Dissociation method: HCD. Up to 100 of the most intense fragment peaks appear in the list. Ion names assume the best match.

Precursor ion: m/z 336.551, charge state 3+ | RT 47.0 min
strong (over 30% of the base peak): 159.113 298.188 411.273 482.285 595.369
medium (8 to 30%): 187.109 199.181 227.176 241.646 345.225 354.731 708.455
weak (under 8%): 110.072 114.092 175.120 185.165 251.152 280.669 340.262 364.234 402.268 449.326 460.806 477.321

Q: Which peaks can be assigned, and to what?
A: 175.120: y1 +R; 345.225: y3 +GI; 482.285: y4 +H; 241.646: y4++; 595.369: y5 +L; 298.188: y5++; 708.455: y6 +L; 354.731: y6++; 411.273: y7++ +L; 460.806: y8++ +V; 187.109: b2 +SV; 159.113: a2; 199.181: internal LL-CO; 227.176: internal LL; 251.152: internal LH; 340.262: internal LLL; 364.234: internal LLH; 477.321: internal LLLH; 110.072: immonium H

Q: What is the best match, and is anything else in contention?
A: SVLLLHGIR
Match probability: 99%
Close rivals: -

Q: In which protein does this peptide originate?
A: Putative protein-lysine deacylase ABHD14B (ABHD14B, Q96IU4), residues 34 to 42.

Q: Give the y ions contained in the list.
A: y1, y3, y4, y5, y6, y7 and y8.